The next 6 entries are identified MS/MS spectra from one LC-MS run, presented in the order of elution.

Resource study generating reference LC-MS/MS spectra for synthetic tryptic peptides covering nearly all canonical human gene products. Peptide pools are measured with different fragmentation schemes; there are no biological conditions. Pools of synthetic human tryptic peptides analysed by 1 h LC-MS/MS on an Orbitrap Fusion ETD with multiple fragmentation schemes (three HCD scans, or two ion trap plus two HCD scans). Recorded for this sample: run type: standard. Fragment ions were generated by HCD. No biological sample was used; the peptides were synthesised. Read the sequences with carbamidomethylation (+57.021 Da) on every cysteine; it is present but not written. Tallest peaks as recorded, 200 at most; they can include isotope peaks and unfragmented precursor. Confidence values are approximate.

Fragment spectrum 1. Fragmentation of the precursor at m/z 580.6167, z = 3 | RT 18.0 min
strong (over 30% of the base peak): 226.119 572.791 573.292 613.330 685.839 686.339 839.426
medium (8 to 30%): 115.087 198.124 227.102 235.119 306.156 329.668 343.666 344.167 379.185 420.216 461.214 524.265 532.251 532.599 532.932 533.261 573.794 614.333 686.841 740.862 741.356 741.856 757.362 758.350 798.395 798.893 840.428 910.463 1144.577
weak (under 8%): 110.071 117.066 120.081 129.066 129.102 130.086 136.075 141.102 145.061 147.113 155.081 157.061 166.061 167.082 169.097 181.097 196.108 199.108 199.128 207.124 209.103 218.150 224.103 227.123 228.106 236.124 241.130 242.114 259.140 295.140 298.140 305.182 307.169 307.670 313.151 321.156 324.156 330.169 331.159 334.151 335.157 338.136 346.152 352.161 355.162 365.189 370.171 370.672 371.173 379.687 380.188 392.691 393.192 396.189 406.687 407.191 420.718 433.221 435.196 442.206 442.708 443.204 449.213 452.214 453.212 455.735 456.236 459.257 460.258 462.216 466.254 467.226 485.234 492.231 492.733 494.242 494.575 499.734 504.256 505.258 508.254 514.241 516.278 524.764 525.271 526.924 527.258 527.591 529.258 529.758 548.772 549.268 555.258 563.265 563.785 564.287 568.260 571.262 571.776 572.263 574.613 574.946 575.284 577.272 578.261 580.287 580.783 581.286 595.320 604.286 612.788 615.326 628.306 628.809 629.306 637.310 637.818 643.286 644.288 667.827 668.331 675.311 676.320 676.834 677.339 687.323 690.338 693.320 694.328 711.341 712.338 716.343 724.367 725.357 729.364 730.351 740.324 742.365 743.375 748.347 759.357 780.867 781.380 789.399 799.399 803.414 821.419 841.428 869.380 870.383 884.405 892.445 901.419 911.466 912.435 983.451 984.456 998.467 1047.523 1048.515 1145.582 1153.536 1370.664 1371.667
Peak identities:
  147.113 y1+
  218.150 y2+
  305.182 y3+
  459.257 y5+
  516.278 y6+
  613.330 y7+
  307.169 y7++
  839.426 y9+
  420.216 y9++
  910.463 y10+
  455.735 y10++
  1047.523 y11+
  524.265 y11++
  1144.577 y12+
  572.791 y12++
  637.310 y13++
  1370.664 y14+
  685.839 y14++
  798.395 y16++
  532.599 y16+++
  145.061 b2+
  242.114 b3+
  370.171 b4+
  467.226 b5+
  693.320 b7+
  901.419 b9+
  998.467 b10+
  499.734 b10++
  612.788 b12++
  129.102 y1-H2O+
  130.086 y1-NH3+
  595.320 y7-H2O+
  724.367 y8-H2O+
  821.419 y9-H2O+
  892.445 y10-H2O+
  563.785 y12-H2O++
  628.306 y13-H2O++
  676.834 y14-H2O++
  740.862 y15-H2O++
  741.356 y15-NH3++
  224.103 b3-H2O+
  352.161 b4-H2O+
  449.213 b5-H2O+
  578.261 b6-H2O+
  675.311 b7-H2O+
  406.687 b8-H2O++
  442.206 b9-H2O++
  555.258 b11-H2O++
  117.066 a2+
  574.613 parent-H2O+++
  574.946 parent-NH3+++
  141.102 internal AP-CO
  155.081 internal PG
  169.097 internal AP
  198.124 internal PQ-CO
  199.108 internal PE-CO
  207.124 internal PH-CO
  209.103 internal HA
  226.119 internal PQ
  227.102 internal PE
  235.119 internal PH
  295.140 internal SPQ-H2O
  298.140 internal APE
  306.156 internal PHA
  313.151 internal SPQ
  324.156 internal PEP
  355.162 internal QPE
  396.189 internal PGPGS
  435.196 internal EPHA
  452.214 internal PQPE
  461.214 internal PEPH
  532.251 internal PEPHA
  549.268 internal PQPEP
  629.306 internal PEPHAP
  110.071 Imm-H
  199.128 internal PQ-CO M+1
  227.123 internal PQ M+1
  228.106 internal PE M+1
  236.124 internal PH M+1
  307.670 y7++ M+1
  371.173 b4+ M+1
  407.191 b8-H2O++ M+1
  420.718 y9++ M+1
  442.708 b9-H2O++ M+1
  456.236 y10++ M+1
  460.258 y5+ M+1
  462.216 internal PEPH M+1
  524.764 y11++ M+1
  532.932 y16+++ M+1
  564.287 y12-H2O++ M+1
  573.292 y12++ M+1
  573.794 y12++ M+2
  575.284 parent-NH3+++ M+1
  614.333 y7+ M+1
  628.809 y13-H2O++ M+1
  637.818 y13++ M+1
  676.320 b7-H2O+ M+1
  677.339 y14-H2O++ M+1
  686.339 y14++ M+1
  686.841 y14++ M+2
  694.328 b7+ M+1
  741.856 y15-NH3++ M+1
  798.893 y16++ M+1
  799.399 y16++ M+2
  840.428 y9+ M+1
  841.428 y9+ M+2
  911.466 y10+ M+1
  1145.582 y12+ M+1
  1371.667 y14+ M+1
Plausible peptides: {"GSPQPEPHAPEPGPGSAK": 0.99}
Formula: C75H114N22O26
Mass error: +0.5 ppm
Bonds covered: 15 of 17
Measured neutral mass: 1738.828 Da

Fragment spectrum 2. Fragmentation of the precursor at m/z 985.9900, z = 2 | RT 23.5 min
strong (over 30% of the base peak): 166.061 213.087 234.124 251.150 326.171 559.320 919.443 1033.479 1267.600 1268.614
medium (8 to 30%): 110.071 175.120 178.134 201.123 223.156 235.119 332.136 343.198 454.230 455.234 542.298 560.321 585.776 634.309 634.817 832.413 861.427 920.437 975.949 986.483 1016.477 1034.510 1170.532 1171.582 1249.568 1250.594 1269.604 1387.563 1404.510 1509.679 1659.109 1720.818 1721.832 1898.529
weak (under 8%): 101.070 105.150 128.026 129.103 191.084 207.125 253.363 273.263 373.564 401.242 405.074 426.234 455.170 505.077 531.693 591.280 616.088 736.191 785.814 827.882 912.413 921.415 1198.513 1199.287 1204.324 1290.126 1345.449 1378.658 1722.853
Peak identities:
  175.120 y1+
  559.320 y5+
  832.413 y8+
  919.443 y9+
  1033.479 y10+
  1170.532 y11+
  585.776 y11++
  1267.600 y12+
  634.309 y12++
  1720.818 y16+
  251.150 b2+
  1509.679 b14+
  542.298 y5-NH3+
  1016.477 y10-NH3+
  1249.568 y12-H2O+
  1250.594 y12-NH3+
  1034.510 b9-H2O+
  223.156 a2+
  201.123 internal SL
  207.125 internal HP-CO
  213.087 internal PD
  235.119 internal HP
  326.171 internal PDL
  454.230 internal PDLQ
  101.070 Imm-Q
  110.071 Imm-H
  455.234 internal PDLQ M+1
  560.321 y5+ M+1
  634.817 y12++ M+1
  1268.614 y12+ M+1
  1721.832 y16+ M+1
Plausible peptides: {"IHPDLQPHNSGSEPSLSR": 0.99}
Formula: C83H131N27O29
Mass error: +2.5 ppm
Bonds covered: 9 of 17
Measured neutral mass: 1969.965 Da

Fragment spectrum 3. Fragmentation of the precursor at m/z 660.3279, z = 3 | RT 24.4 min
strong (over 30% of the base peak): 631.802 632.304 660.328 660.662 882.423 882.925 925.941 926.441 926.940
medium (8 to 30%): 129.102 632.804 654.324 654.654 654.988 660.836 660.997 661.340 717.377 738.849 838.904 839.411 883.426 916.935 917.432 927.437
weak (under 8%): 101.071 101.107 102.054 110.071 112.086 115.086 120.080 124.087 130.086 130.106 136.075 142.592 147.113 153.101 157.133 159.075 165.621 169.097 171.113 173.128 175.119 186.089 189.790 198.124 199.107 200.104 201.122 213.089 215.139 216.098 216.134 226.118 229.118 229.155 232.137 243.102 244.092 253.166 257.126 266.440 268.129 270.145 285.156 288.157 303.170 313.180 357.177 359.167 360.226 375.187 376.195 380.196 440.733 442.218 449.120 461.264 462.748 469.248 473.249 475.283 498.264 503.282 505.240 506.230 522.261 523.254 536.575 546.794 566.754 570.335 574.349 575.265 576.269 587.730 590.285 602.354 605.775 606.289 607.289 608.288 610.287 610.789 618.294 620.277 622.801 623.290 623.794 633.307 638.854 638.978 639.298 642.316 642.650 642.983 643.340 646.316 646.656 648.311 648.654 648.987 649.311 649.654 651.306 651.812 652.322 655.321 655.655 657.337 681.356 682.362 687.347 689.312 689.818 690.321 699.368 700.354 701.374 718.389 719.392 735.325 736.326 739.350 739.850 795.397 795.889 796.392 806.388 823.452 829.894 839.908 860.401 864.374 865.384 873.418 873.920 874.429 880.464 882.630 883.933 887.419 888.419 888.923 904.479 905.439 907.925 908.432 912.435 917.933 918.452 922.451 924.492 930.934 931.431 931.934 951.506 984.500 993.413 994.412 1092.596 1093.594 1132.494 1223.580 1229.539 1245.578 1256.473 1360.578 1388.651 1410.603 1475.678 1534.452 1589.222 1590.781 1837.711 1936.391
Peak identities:
  175.119 y1+
  376.195 y4+
  505.240 y5+
  606.289 y6+
  735.325 y7+
  864.374 y8+
  993.413 y9+
  575.265 y10++
  631.802 y11++
  689.312 y12++
  738.849 y13++
  795.397 y14++
  838.904 y15++
  882.423 y16++
  925.941 y17++
  216.134 b2+
  303.170 b3+
  503.282 b5+
  602.354 b6+
  717.377 b7+
  687.347 b12++
  359.167 y4-NH3+
  1132.494 y10-NH3+
  566.754 y10-NH3++
  1245.578 y11-NH3+
  622.801 y11-H2O++
  623.290 y11-NH3++
  829.894 y15-H2O++
  873.418 y16-H2O++
  873.920 y16-NH3++
  916.935 y17-H2O++
  198.124 b2-H2O+
  199.107 b2-NH3+
  285.156 b3-H2O+
  699.368 b7-H2O+
  700.354 b7-NH3+
  101.107 a1+
  654.324 parent-H2O+++
  654.654 parent-NH3+++
  660.328 parent+++
  173.128 internal SL-CO
  201.122 internal SL
  229.118 internal DI
  244.092 internal EGG
  270.145 internal SSL-H2O
  288.157 internal SSL
  375.187 internal SSSL
  102.054 Imm-E
  112.086 Imm-R-NH3
  607.289 y6+ M+1
  608.288 y6+ M+2
  623.794 y11-NH3++ M+1
  632.304 y11++ M+1
  632.804 y11++ M+2
  633.307 y11++ M+3
  654.988 parent-NH3+++ M+1
  655.321 parent-NH3+++ M+2
  655.655 parent-NH3+++ M+3
  660.662 parent+++ M+1
  660.997 parent+++ M+2
  689.818 y12++ M+1
  690.321 y12++ M+2
  739.350 y13++ M+1
  739.850 y13++ M+2
  839.411 y15++ M+1
  839.908 y15++ M+2
  874.429 y16-NH3++ M+1
  882.925 y16++ M+1
  883.426 y16++ M+2
  883.933 y16++ M+3
  917.432 y17-H2O++ M+1
  917.933 y17-H2O++ M+2
  926.441 y17++ M+1
  926.940 y17++ M+2
  927.437 y17++ M+3
  994.412 y9+ M+1
Plausible peptides: {"KSSSLVDIREEETEGGSR": 0.99}
Formula: C79H135N25O34
Mass error: +0.8 ppm
Bonds covered: 15 of 17
Measured neutral mass: 1977.962 Da

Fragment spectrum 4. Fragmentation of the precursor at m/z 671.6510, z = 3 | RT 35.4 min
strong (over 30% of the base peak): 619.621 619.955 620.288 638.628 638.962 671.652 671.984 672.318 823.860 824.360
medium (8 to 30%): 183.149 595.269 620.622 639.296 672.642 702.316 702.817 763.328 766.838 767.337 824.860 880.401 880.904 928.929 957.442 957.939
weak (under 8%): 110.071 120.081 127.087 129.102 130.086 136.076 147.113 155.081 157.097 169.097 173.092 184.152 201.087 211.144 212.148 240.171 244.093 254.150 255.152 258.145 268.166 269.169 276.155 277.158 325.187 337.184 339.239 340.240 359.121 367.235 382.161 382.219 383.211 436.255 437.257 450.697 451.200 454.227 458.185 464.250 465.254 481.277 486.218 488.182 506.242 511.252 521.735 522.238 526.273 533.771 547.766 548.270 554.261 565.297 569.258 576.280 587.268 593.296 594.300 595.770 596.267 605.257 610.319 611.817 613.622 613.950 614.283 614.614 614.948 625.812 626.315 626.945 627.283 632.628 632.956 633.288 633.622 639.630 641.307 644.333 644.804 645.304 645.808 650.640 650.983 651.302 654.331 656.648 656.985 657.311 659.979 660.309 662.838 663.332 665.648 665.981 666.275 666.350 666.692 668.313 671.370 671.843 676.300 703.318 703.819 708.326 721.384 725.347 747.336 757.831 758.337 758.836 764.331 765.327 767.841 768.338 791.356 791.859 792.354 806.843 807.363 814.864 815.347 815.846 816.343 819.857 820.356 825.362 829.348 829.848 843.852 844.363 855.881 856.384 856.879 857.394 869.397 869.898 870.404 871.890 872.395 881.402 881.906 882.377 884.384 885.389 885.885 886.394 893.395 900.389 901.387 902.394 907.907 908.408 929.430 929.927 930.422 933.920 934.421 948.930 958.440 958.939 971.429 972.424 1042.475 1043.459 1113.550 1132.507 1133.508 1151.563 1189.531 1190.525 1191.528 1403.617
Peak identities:
  147.113 y1+
  276.155 y2+
  506.242 y4+
  666.275 y5+
  763.328 y6+
  900.389 y7+
  450.697 y7++
  971.429 y8+
  486.218 y8++
  521.735 y9++
  1189.531 y10+
  595.269 y10++
  644.804 y11++
  1403.617 y12+
  702.316 y12++
  766.838 y13++
  823.860 y14++
  880.401 y15++
  587.268 y15+++
  928.929 y16++
  619.621 y16+++
  957.442 y17++
  638.628 y17+++
  157.097 b2+
  254.150 b3+
  367.235 b4+
  481.277 b5+
  610.319 b6+
  725.347 b7+
  1113.550 b11+
  625.812 b12++
  869.397 b16++
  933.920 b17++
  130.086 y1-NH3+
  258.145 y2-H2O+
  882.377 y7-H2O+
  757.831 y13-H2O++
  815.347 y14-NH3++
  871.890 y15-NH3++
  948.930 y17-NH3++
  464.250 b5-NH3+
  593.296 b6-NH3+
  708.326 b7-NH3+
  129.102 a2+
  339.239 a4+
  665.648 parent-H2O+++
  665.981 parent-NH3+++
  671.652 parent+++
  127.087 internal GP-CO
  155.081 internal GP
  183.149 internal PL-CO
  211.144 internal PL
  244.093 internal NE
  268.166 internal GPL
  325.187 internal PLN
  359.121 internal NED
  454.227 internal PLNE
  458.185 internal NEDV
  488.182 internal PCTE
  569.258 internal PLNED
  110.071 Imm-H
  120.081 Imm-F
  184.152 internal PL-CO M+1
  212.148 internal PL M+1
  255.152 b3+ M+1
  269.169 internal GPL M+1
  277.158 y2+ M+1
  340.240 a4+ M+1
  451.200 y7++ M+1
  465.254 b5-NH3+ M+1
  522.238 y9++ M+1
  594.300 b6-NH3+ M+1
  595.770 y10++ M+1
  596.267 y10++ M+2
  619.955 y16+++ M+1
  620.288 y16+++ M+2
  620.622 y16+++ M+3
  626.315 b12++ M+1
  638.962 y17+++ M+1
  639.296 y17+++ M+2
  639.630 y17+++ M+3
  645.304 y11++ M+1
  645.808 y11++ M+2
  671.984 parent+++ M+1
  672.318 parent+++ M+2
  702.817 y12++ M+1
  703.318 y12++ M+2
  703.819 y12++ M+3
  758.337 y13-H2O++ M+1
  758.836 y13-H2O++ M+2
  764.331 y6+ M+1
  765.327 y6+ M+2
  767.337 y13++ M+1
  767.841 y13++ M+2
  768.338 y13++ M+3
  815.846 y14-NH3++ M+1
  816.343 y14-NH3++ M+2
  824.360 y14++ M+1
  824.860 y14++ M+2
  825.362 y14++ M+3
  869.898 b16++ M+1
  870.404 b16++ M+2
  880.904 y15++ M+1
  881.402 y15++ M+2
  881.906 y15++ M+3
  901.387 y7+ M+1
  902.394 y7+ M+2
  929.430 y16++ M+1
  929.927 y16++ M+2
  930.422 y16++ M+3
  934.421 b17++ M+1
  957.939 y17++ M+1
  958.440 y17++ M+2
  958.939 y17++ M+3
  972.424 y8+ M+1
  1190.525 y10+ M+1
  1191.528 y10+ M+2
Plausible peptides: {"VGPLNEDVFAAHPCTEEK": 0.99}
Formula: C87H133N23O30S
Mass error: +0.1 ppm
Bonds covered: 16 of 17
Measured neutral mass: 2011.931 Da

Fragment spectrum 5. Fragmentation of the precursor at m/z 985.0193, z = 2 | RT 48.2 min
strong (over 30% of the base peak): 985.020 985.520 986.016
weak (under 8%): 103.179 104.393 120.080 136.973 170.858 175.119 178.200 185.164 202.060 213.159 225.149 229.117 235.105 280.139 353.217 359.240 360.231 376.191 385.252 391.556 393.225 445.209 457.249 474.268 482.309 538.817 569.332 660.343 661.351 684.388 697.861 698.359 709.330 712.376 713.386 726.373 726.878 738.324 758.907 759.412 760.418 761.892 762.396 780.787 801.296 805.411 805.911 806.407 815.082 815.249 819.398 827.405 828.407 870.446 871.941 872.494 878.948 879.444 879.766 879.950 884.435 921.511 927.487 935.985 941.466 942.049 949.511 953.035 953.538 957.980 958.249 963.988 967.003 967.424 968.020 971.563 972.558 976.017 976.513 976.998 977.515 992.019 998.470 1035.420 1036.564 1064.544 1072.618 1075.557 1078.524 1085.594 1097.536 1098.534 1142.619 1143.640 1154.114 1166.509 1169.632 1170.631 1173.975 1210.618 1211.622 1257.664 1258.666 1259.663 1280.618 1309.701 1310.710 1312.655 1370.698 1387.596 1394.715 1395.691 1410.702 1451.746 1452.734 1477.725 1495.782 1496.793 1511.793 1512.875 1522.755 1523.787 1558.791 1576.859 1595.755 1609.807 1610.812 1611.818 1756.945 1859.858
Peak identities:
  175.119 y1+
  359.240 y3+
  474.268 y4+
  660.343 y5+
  759.412 y6+
  872.494 y7+
  971.563 y8+
  1085.594 y9+
  1142.619 y10+
  1257.664 y11+
  1394.715 y12+
  697.861 y12++
  1451.746 y13+
  726.373 y13++
  1522.755 y14+
  761.892 y14++
  1609.807 y15+
  805.411 y15++
  878.948 y16++
  213.159 b2+
  360.231 b3+
  712.376 b7+
  827.405 b8+
  884.435 b9+
  998.470 b10+
  1097.536 b11+
  1210.618 b12+
  1309.701 b13+
  1495.782 b14+
  1610.812 b15+
  805.911 b15++
  457.249 y4-NH3+
  870.446 y16-NH3++
  185.164 a2+
  976.017 parent-H2O++
  976.513 parent-NH3++
  985.020 parent++
  229.117 internal DL
  120.080 Imm-F
  661.351 y5+ M+1
  698.359 y12++ M+1
  726.878 y13++ M+1
  760.418 y6+ M+1
  762.396 y14++ M+1
  806.407 b15++ M+1
  828.407 b8+ M+1
  879.444 y16++ M+1
  879.950 y16++ M+2
  985.520 parent++ M+1
  986.016 parent++ M+2
  1098.534 b11+ M+1
  1211.622 b12+ M+1
  1258.666 y11+ M+1
  1259.663 y11+ M+2
  1310.710 b13+ M+1
  1496.793 b14+ M+1
  1611.818 b15+ M+1
Plausible peptides: {"VLFSAGHDGNVIVWDLAR": 0.99}
Formula: C90H137N25O25
Mass error: +1.2 ppm
Bonds covered: 15 of 17
Measured neutral mass: 1968.024 Da

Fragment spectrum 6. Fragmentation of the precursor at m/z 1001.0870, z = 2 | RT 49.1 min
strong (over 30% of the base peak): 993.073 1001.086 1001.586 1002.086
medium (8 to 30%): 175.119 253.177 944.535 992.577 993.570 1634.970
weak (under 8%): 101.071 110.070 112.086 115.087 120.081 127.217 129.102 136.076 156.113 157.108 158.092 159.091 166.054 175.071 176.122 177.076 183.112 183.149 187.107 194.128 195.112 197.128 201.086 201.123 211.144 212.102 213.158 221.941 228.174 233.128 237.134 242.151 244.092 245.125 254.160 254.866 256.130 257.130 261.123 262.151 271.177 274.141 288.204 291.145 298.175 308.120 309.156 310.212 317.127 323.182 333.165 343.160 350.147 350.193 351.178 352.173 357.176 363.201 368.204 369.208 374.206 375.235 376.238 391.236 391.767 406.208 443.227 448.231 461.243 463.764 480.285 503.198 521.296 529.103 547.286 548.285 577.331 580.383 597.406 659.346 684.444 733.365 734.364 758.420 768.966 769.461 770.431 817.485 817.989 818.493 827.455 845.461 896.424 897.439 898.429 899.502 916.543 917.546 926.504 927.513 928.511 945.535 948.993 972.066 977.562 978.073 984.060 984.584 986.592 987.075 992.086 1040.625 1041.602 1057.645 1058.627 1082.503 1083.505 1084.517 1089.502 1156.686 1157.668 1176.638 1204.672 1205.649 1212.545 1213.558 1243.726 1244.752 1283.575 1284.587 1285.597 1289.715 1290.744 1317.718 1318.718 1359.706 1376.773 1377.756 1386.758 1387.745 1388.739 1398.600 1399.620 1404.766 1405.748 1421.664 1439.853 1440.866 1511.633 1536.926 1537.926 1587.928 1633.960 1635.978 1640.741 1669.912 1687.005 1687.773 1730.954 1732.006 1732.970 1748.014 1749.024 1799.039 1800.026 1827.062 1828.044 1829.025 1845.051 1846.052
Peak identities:
  175.119 y1+
  288.204 y2+
  597.406 y5+
  684.444 y6+
  1057.645 y9+
  1156.686 y10+
  1243.726 y11+
  1439.853 y13+
  1536.926 y14+
  768.966 y14++
  1633.960 y15+
  817.485 y15++
  1748.014 y16+
  1845.051 y17+
  254.160 b2+
  368.204 b3+
  758.420 b7+
  845.461 b8+
  944.535 b9+
  1041.602 b10+
  521.296 b10++
  1317.718 b12+
  1404.766 b13+
  1827.062 b17+
  157.108 y1-H2O+
  158.092 y1-NH3+
  271.177 y2-NH3+
  580.383 y5-NH3+
  1040.625 y9-NH3+
  1730.954 y16-NH3+
  1828.044 y17-NH3+
  237.134 b2-NH3+
  350.193 b3-H2O+
  351.178 b3-NH3+
  448.231 b4-NH3+
  827.455 b8-H2O+
  926.504 b9-H2O+
  927.513 b9-NH3+
  463.764 b9-H2O++
  1386.758 b13-H2O+
  1387.745 b13-NH3+
  1376.773 a13+
  992.086 parent-H2O++
  992.577 parent-NH3++
  1001.086 parent++
  183.112 internal LS-H2O
  183.149 internal PL-CO
  187.107 internal VS
  195.112 internal PP
  197.128 internal PV
  201.123 internal LS
  211.144 internal PL
  212.102 internal PN
  213.158 internal LV
  233.128 internal PY-CO
  261.123 internal PY
  298.175 internal LSP
  309.156 internal PNP
  310.212 internal PLV
  374.206 internal PYL
  391.236 internal PPPV
  406.208 internal PNPP
  461.243 internal PYLS
  480.285 internal PPVSV
  577.331 internal PPPVSV
  112.086 Imm-R-NH3
  136.076 Imm-Y
  176.122 y1+ M+1
  369.208 b3+ M+1
  769.461 y14++ M+1
  817.989 y15++ M+1
  818.493 y15++ M+2
  928.511 b9-NH3+ M+1
  945.535 b9+ M+1
  993.073 parent-NH3++ M+1
  993.570 parent-NH3++ M+2
  1001.586 parent++ M+1
  1002.086 parent++ M+2
  1318.718 b12+ M+1
  1388.739 b13-NH3+ M+1
  1440.866 y13+ M+1
  1537.926 y14+ M+1
  1634.970 y15+ M+1
  1635.978 y15+ M+2
  1749.024 y16+ M+1
  1846.052 y17+ M+1
Plausible peptides: {"RPNPPPVSVPYLSPLVLR": 0.99}
Formula: C94H153N25O23
Mass error: +1.2 ppm
Bonds covered: 13 of 17
Measured neutral mass: 2000.159 Da